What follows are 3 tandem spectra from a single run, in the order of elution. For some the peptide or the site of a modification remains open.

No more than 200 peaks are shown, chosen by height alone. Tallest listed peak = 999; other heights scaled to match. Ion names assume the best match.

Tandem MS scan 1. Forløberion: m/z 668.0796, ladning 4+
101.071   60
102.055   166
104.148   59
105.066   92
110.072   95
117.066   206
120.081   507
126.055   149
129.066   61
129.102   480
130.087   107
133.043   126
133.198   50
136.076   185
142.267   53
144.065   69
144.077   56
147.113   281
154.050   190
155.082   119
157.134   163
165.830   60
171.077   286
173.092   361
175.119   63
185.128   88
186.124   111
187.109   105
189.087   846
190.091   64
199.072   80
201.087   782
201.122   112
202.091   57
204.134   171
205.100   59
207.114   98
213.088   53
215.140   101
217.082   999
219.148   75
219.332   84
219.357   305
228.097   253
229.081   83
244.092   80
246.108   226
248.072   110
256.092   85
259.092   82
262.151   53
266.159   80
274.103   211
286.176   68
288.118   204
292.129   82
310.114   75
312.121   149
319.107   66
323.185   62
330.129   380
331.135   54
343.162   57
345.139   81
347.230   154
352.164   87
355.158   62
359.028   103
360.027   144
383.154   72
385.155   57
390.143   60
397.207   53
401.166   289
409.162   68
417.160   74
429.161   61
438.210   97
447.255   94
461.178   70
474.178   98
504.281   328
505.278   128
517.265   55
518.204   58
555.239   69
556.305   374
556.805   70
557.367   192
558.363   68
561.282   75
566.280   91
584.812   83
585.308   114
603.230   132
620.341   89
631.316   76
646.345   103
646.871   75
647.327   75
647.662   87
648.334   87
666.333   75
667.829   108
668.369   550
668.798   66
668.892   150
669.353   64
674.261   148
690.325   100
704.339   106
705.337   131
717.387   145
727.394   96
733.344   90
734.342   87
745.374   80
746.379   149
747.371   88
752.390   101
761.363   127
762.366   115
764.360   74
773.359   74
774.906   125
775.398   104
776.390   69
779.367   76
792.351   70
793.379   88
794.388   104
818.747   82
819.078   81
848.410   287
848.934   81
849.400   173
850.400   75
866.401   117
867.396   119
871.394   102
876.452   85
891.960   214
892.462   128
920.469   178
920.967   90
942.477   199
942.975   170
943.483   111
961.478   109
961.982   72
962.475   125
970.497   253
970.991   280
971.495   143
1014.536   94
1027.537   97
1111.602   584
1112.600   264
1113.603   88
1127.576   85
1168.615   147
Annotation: 102.055 imm. E, 110.072 imm. H, 120.081 imm. F, 129.102 y1-H2O, 130.087 y1-NH3, 147.113 y1, 189.087 a2, 190.091 a2 isotope, 199.072 b2-H2O, 217.082 b2, 286.176 internal AIT, 288.118 b3, 323.185 internal GHK, 347.230 y3, 401.166 internal SSEP, 474.178 b4, 555.239 internal PPGSSE, 556.305 y11²⁺, 556.805 y11²⁺ isotope, 557.367 y5, 603.230 b5, 620.341 y12²⁺, 674.261 b6, 717.387 y14²⁺, 1014.536 y10, 1111.602 y11, 1112.600 y11 isotope, 1113.603 y11 2nd isotope
Assignment: SEAE(cam)EAITSFNGHKPPGSSEPITVK [very low, 20%]; else (cam)-SEAEEAITSFNGHKPPGSSEPITVK [very low, 5%]; else SEAEE(cam)AITSFNGHKPPGSSEPITVK [very low, 5%]; else anything else [moderate, 70%]

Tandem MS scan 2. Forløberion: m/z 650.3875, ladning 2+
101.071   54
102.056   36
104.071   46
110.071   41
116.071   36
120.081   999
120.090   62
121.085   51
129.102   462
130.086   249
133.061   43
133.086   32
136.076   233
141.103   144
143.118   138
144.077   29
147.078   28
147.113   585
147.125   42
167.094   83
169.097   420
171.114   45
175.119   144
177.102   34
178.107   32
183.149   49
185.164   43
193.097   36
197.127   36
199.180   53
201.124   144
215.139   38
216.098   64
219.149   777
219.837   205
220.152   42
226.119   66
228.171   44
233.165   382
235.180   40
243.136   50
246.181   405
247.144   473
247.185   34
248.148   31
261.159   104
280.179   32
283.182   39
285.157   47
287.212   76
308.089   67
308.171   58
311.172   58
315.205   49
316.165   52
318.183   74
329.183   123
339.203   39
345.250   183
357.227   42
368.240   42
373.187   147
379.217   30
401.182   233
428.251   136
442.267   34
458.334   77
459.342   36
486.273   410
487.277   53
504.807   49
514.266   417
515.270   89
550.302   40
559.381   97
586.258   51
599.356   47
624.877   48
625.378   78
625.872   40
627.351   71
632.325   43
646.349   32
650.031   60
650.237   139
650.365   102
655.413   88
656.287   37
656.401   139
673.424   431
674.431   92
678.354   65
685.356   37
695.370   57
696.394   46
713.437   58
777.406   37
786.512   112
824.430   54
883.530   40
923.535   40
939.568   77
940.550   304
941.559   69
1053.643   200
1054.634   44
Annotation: 120.081 imm. F, 121.085 imm. F isotope, 129.102 y1-H2O, 130.086 y1-NH3, 143.118 internal IG-CO, 147.113 y1, 171.114 internal IG, 197.127 internal TL-H2O, 215.139 internal TL, 216.098 internal NT, 219.149 a2, 220.152 a2 isotope, 228.171 y2-H2O, 233.165 internal FI-CO, 246.181 y2, 247.144 b2, 247.185 y2 isotope, 248.148 b2 isotope, 261.159 internal FI, 311.172 internal LNT-H2O, 318.183 internal FIG, 329.183 internal LNT, 345.250 y3, 428.251 internal NTLV, 442.267 y8²⁺, 458.334 y4, 459.342 y4 isotope, 486.273 a5, 487.277 a5 isotope, 514.266 b5, 515.270 b5 isotope, 559.381 y5, 599.356 a6, 627.351 b6, 655.413 y6-H2O, 656.401 y6-NH3, 673.424 y6, 674.431 y6 isotope, 786.512 y7, 824.430 b8-H2O, 883.530 y8, 940.550 y9, 941.559 y9 isotope
Assignment: VFIGN(-nh3)LNTLVVK [moderate, 75%]; else anything else [very low, 25%]

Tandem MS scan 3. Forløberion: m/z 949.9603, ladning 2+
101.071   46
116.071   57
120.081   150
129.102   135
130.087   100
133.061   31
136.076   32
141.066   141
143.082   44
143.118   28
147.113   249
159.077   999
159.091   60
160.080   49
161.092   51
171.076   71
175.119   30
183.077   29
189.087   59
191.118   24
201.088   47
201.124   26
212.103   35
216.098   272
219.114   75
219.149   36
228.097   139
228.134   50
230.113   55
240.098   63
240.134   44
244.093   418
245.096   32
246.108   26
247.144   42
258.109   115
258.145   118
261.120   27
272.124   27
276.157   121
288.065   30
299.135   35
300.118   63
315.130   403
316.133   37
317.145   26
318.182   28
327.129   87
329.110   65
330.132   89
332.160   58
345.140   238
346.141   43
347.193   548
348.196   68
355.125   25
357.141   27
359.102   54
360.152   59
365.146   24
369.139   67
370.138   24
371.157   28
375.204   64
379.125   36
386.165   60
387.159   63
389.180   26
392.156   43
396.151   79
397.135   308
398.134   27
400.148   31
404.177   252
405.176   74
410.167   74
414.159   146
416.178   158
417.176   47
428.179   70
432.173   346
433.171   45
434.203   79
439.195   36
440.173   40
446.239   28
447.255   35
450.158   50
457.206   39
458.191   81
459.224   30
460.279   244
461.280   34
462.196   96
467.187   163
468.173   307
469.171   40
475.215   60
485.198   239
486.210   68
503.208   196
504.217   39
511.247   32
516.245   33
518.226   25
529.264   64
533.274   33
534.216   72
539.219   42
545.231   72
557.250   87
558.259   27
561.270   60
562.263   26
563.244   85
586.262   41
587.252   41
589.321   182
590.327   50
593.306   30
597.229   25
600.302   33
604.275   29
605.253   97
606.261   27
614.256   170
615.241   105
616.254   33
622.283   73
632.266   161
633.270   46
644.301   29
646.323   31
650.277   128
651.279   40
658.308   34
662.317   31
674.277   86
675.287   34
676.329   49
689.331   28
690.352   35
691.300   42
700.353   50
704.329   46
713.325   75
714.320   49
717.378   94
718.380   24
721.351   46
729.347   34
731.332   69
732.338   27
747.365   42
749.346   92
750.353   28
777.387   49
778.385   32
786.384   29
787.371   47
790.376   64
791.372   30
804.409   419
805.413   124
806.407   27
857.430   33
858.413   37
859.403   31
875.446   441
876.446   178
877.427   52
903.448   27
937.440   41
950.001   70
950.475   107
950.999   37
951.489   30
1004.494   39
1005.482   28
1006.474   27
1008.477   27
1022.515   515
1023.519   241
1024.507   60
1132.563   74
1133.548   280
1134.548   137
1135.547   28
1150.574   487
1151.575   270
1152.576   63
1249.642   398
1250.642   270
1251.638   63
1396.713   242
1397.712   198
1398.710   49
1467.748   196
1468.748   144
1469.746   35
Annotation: 101.071 imm. Q, 120.081 imm. F, 129.102 y1-H2O, 130.087 y1-NH3, 141.066 internal TG-H2O, 147.113 y1, 159.077 internal TG, 160.080 internal TG isotope, 161.092 a2, 171.076 b2-H2O, 183.077 internal AE-H2O, 189.087 b2, 191.118 internal AF-CO, 201.088 internal AE, 216.098 internal SQ, 219.114 internal AF, 219.149 internal FV-CO, 228.097 b3-H2O, 228.134 internal VQ, 230.113 internal E(cam)A-CO, 240.098 internal E(cam)A-H2O, 244.093 internal GE(cam), 245.096 internal GE(cam) isotope, 246.108 b3, 247.144 internal FV, 258.109 internal E(cam)A, 258.145 y2-H2O, 276.157 y2, 315.130 internal GE(cam)A, 316.133 internal GE(cam)A isotope, 318.182 internal AFV, 327.129 internal TGE(cam)-H2O, 345.140 internal TGE(cam), 346.141 internal TGE(cam) isotope, 347.193 y3, 348.196 y3 isotope, 375.204 internal FVQ, 404.177 a4, 405.176 internal E(cam)AF, 414.159 b4-H2O, 416.178 internal TGE(cam)A, 432.173 b4, 434.203 internal QFAS, 446.239 internal AFVQ, 460.279 y4, 461.280 y4 isotope, 462.196 internal GE(cam)AF, 475.215 a5, 485.198 b5-H2O, 503.208 b5, 589.321 y5, 590.327 y5 isotope, 622.283 a6, 632.266 b6-H2O, 633.270 b6-H2O isotope, 650.277 b6, 651.279 b6 isotope, 690.352 y12-NH3²⁺, 700.353 y6-NH3, 717.378 y6, 718.380 y6 isotope, 721.351 a7, 731.332 b7-H2O, 732.338 b7-H2O isotope, 749.346 b7, 750.353 b7 isotope, 804.409 y7, 805.413 y7 isotope, 857.430 y8-H2O, 858.413 y8-NH3, 875.446 y8, 876.446 y8 isotope, 1005.482 y9-NH3, 1022.515 y9, 1023.519 y9 isotope, 1132.563 y10-H2O, 1133.548 y10-NH3, 1134.548 y10-NH3 isotope, 1135.547 y10-NH3 2nd isotope, 1150.574 y10, 1151.575 y10 isotope, 1152.576 y10 2nd isotope, 1249.642 y11, 1250.642 y11 isotope, 1251.638 y11 2nd isotope, 1396.713 y12, 1397.712 y12 isotope, 1398.710 y12 2nd isotope, 1467.748 y13, 1468.748 y13 isotope, 1469.746 y13 2nd isotope
Assignment: STGE(cam)AFVQFASQEIAEK [moderate, 75%]; else anything else [very low, 25%]

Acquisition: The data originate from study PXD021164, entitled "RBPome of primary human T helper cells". Organism(s): Homo sapiens. The study maps RNA-binding proteins (the RBPome) of primary T helper cells by UV crosslinking followed by oligo-dT RNA interactome capture and orthogonal organic phase separation. This human RNA interactome capture subset compares UV-crosslinked with non-crosslinked CD4+ T cell blasts cultured under TH0 conditions from separate donors, plus one induced regulatory T cell sample. Conditions of this sample: material: CD4+ T helper cells (TH0 culture); treatment: UV crosslinking; extract: oligo-dT RNA interactome capture eluate, RNase treated. Protease used: trypsin. Which instrument and fragmentation? Q Exactive HF and HCD.